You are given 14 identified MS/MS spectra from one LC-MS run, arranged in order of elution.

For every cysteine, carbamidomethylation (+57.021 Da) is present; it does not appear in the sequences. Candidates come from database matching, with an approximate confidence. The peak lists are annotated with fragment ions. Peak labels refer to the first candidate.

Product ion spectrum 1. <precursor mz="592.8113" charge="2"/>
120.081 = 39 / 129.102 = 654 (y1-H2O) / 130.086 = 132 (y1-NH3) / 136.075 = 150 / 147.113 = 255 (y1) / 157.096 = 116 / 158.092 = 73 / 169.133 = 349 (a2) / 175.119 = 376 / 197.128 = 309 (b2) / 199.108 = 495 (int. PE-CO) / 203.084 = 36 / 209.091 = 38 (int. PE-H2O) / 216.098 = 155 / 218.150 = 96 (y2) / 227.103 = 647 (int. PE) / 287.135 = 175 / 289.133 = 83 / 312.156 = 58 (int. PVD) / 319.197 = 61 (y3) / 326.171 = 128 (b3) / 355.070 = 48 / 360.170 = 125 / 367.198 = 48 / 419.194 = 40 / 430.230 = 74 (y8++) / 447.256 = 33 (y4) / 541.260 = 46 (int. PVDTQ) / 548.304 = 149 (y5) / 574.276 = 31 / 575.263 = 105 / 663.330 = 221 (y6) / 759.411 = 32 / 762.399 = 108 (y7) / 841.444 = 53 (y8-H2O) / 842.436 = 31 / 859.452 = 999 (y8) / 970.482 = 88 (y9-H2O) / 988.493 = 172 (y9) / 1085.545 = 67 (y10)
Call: VPEPVDTQTAK [99%]
Precursor error: -0.4 ppm

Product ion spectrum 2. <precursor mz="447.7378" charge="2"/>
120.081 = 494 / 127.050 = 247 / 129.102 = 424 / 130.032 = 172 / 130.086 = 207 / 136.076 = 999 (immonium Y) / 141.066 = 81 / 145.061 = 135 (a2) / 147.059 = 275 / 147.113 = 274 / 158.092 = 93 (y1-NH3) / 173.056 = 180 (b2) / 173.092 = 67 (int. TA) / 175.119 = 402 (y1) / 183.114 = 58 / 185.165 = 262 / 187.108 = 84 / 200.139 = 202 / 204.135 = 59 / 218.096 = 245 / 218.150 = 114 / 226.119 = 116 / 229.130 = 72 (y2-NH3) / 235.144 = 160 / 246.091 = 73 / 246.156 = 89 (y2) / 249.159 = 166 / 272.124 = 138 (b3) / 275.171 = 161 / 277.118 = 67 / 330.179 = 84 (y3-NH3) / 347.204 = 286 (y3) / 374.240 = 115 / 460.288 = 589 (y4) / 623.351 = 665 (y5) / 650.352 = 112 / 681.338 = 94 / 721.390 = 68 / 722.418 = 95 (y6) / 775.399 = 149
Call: GDVYLTAR [99%]
Precursor error: +0.4 ppm

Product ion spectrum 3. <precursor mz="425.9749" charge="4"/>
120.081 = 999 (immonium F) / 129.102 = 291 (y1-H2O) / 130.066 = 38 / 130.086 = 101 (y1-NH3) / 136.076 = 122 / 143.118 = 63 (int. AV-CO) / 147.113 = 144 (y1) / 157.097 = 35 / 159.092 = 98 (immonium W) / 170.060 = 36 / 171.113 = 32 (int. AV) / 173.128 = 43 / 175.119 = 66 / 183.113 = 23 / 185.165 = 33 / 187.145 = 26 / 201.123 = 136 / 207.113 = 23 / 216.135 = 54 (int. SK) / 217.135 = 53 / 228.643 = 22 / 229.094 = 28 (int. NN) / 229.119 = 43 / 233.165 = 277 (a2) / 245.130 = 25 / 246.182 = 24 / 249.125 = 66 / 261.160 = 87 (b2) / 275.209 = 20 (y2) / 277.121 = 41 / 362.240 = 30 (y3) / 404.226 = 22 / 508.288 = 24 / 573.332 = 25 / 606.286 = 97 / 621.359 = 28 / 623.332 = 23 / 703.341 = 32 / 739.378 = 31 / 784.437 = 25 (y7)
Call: IFINNEWHDAVSKK [90%]
Precursor error: +1.3 ppm

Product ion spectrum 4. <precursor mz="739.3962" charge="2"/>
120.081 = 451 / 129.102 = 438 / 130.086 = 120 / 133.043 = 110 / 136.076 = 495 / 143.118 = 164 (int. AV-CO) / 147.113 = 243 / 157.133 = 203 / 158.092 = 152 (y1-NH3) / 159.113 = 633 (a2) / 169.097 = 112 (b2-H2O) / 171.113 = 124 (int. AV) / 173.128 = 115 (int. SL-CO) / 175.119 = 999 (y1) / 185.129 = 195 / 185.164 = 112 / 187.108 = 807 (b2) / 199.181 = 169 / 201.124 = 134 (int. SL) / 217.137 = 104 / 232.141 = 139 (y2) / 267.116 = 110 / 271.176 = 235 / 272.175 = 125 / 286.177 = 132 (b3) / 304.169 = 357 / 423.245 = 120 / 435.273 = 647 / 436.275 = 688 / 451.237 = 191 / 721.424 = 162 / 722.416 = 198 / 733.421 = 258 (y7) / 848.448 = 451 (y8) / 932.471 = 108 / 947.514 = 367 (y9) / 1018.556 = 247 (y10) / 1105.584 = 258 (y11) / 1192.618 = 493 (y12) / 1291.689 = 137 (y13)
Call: SVVSSAVDTTSLVGR [99%]
Precursor error: -0.4 ppm

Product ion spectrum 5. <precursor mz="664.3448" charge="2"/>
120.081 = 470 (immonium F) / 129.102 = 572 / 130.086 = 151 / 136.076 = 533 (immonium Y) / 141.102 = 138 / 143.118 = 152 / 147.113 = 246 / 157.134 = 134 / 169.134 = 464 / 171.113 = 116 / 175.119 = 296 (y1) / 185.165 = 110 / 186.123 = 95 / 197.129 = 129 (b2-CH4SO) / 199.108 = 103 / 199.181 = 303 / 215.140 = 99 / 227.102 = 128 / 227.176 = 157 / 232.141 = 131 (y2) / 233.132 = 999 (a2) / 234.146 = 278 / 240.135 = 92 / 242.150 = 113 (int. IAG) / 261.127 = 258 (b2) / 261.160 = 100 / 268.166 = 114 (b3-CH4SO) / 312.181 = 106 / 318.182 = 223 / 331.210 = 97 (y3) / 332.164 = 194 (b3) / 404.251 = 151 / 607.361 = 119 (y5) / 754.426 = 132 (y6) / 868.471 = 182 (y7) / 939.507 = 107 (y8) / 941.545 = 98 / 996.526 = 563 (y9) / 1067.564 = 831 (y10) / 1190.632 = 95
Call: M[+15.9949]IAGANFYIVGR [99%]
Precursor error: -0.3 ppm

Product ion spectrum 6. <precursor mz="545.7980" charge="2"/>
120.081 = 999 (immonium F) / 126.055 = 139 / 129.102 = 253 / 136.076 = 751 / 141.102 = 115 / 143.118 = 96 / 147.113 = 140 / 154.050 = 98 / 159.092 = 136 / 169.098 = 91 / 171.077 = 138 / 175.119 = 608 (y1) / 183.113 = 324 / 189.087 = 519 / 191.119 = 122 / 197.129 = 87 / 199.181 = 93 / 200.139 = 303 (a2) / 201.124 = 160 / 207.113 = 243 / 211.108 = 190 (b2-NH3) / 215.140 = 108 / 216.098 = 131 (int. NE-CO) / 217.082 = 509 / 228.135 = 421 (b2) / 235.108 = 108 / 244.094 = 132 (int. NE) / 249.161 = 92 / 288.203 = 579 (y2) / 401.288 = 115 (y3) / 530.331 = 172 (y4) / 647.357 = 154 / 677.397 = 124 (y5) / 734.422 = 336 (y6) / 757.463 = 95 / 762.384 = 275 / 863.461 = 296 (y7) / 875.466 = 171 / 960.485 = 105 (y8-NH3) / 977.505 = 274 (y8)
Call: INEGFELLR [99%]
Precursor error: -0.4 ppm

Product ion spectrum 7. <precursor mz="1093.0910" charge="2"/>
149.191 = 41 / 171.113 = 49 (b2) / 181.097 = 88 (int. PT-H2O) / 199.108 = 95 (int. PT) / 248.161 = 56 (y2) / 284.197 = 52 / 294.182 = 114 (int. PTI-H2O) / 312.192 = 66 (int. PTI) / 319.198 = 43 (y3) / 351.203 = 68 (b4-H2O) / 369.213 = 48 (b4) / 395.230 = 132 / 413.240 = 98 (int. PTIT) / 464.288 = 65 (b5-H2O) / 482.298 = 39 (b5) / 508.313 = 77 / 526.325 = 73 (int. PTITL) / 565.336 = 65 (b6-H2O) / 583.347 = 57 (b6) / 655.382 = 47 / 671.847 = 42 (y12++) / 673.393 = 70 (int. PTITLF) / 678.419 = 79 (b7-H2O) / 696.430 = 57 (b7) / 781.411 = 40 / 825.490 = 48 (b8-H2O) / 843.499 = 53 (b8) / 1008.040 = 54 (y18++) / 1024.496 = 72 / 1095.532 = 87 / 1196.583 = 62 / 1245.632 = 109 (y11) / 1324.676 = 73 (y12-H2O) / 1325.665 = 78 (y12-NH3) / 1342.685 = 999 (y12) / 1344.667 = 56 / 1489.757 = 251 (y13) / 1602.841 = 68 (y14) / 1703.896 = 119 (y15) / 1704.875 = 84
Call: VAPTITLFPPSKEELNEATK [90%]
Precursor error: -0.2 ppm

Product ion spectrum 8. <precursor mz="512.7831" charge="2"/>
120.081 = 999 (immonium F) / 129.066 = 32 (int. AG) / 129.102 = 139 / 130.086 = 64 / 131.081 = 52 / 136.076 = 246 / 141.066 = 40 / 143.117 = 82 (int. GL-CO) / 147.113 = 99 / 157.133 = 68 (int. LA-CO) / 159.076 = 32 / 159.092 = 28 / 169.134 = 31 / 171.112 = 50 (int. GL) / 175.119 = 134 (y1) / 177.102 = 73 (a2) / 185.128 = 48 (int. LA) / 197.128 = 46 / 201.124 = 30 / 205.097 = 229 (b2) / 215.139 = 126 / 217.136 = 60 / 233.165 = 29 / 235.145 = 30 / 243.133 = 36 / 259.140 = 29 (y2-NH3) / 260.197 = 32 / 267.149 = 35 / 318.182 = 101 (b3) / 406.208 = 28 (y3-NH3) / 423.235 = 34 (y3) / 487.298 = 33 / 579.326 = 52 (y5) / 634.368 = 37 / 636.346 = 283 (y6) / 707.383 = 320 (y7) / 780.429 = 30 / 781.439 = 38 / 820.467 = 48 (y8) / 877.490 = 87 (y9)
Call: FGLAGGVFTR [99%]
Precursor error: +1.4 ppm

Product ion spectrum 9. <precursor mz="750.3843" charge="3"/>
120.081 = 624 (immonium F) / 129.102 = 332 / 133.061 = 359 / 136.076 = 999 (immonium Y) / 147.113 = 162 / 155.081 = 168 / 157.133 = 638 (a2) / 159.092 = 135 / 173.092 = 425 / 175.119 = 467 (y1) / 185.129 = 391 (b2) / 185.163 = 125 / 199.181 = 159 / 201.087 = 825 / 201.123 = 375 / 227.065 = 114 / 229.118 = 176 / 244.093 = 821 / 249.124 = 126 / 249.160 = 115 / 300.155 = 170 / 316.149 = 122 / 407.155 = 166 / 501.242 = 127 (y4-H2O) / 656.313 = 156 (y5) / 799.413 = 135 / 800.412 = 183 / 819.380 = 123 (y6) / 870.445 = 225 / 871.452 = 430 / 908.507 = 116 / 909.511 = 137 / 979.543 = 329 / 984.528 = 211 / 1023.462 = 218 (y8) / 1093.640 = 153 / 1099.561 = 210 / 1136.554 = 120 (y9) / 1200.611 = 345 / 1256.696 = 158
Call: AIVEHEILHALGFYHEQSR [90%]
Precursor error: -3.5 ppm

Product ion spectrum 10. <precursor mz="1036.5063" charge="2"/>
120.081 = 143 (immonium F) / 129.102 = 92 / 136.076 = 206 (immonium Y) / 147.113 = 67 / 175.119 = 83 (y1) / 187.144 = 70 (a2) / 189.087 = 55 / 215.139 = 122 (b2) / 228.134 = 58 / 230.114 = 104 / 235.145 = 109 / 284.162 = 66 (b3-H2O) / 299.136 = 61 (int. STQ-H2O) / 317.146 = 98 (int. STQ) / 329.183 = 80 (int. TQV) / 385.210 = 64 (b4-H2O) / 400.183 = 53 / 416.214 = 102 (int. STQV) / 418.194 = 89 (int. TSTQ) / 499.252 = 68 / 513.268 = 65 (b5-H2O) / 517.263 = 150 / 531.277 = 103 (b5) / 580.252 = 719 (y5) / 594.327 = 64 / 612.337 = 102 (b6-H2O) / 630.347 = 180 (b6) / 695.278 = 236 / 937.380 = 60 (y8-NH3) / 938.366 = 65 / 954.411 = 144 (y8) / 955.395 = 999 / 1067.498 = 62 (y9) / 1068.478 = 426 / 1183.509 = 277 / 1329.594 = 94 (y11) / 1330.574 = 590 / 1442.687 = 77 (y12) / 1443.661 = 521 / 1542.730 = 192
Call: ITSTQVIFDIPYNSCGTR [90%]
Precursor error: -3.1 ppm

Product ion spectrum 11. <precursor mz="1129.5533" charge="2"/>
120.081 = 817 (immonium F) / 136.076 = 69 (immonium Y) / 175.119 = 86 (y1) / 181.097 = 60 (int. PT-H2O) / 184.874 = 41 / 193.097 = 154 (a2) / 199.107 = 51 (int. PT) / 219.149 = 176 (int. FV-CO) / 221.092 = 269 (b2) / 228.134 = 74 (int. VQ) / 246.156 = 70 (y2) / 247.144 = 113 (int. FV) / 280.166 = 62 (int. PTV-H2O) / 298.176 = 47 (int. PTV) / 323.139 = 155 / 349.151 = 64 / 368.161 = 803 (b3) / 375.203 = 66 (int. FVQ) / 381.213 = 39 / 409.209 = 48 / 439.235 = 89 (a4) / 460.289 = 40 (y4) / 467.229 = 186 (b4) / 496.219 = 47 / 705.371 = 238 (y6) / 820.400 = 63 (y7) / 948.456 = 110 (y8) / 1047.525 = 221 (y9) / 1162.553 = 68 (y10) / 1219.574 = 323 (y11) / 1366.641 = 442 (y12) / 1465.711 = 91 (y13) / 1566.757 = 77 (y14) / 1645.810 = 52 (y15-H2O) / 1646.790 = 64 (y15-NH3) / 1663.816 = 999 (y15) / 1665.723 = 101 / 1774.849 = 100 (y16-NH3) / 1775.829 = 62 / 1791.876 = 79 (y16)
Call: GYFVQPTVFGDVQDNMTIAR [99%]
Precursor error: +3.7 ppm

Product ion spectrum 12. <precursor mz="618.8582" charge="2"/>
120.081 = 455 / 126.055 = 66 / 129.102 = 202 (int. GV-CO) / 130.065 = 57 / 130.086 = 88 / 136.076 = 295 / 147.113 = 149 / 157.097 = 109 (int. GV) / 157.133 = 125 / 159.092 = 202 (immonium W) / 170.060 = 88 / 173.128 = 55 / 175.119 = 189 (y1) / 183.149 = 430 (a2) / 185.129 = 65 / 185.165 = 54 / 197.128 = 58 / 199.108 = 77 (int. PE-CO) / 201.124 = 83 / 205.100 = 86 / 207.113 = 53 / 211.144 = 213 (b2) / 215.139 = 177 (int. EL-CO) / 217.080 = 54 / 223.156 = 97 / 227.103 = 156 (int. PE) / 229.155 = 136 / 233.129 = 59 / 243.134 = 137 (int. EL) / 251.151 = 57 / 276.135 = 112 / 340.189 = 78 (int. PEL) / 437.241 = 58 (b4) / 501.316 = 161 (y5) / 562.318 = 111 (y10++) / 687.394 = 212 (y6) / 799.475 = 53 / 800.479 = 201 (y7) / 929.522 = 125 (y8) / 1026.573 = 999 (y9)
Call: LPPELWGVLGR [99%]
Precursor error: -0.6 ppm

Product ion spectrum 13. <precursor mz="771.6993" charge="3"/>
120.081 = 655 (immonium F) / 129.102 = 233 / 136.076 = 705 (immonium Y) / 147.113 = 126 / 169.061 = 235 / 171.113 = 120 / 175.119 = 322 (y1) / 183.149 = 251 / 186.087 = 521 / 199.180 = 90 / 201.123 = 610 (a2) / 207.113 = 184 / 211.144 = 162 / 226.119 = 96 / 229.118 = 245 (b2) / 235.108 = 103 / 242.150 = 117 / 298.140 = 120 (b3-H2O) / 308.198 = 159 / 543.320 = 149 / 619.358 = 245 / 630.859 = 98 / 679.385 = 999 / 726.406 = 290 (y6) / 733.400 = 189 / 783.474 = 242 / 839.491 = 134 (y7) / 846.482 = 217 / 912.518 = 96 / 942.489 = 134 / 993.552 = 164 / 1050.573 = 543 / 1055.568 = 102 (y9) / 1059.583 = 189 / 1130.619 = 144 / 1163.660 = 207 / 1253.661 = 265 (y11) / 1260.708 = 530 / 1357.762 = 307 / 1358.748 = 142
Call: DLSFDSYMTPTTDLPLGHFR [90%]
Precursor error: -1.0 ppm
Probably mixed in: GQPPLGFLNPALYR/2 at m/z 771.92, with 186.087 -> b2, 619.358 -> y5, 733.400 -> y6, 846.482 -> y7, 993.552 -> y8, 1050.573 -> y9, 1163.660 -> y10, 1260.708 -> y11, 1357.762 -> y12

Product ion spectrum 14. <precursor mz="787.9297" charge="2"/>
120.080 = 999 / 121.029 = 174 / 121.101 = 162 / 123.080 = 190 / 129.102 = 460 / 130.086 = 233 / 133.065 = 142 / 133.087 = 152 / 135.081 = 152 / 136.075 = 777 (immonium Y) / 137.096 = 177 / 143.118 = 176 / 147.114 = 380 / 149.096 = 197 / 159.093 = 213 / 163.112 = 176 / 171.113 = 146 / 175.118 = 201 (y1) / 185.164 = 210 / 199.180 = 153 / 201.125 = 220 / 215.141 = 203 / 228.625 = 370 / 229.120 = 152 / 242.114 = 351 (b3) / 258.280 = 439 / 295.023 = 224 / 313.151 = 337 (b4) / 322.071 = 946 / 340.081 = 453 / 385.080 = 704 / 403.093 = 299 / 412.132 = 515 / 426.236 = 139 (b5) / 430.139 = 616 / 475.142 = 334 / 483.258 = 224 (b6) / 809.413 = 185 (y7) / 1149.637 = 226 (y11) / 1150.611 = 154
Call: [+42.0106]-AAGALGALVAALESYR [90%]
Precursor error: -1.0 ppm

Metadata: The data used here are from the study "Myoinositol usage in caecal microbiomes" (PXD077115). The origin of the sample is Gallus gallus. Recorded for this sample: material: enrichment culture cell pellet from caecal digesta; treatment: 13C-labelled myo-inositol, 1 mM; dose: 1 mM; time: 8 hour incubation; medium: anaerobic minimal medium, 39 °C. The peptides result from digestion with trypsin. Instrument = Q Exactive HF; fragmentation = HCD.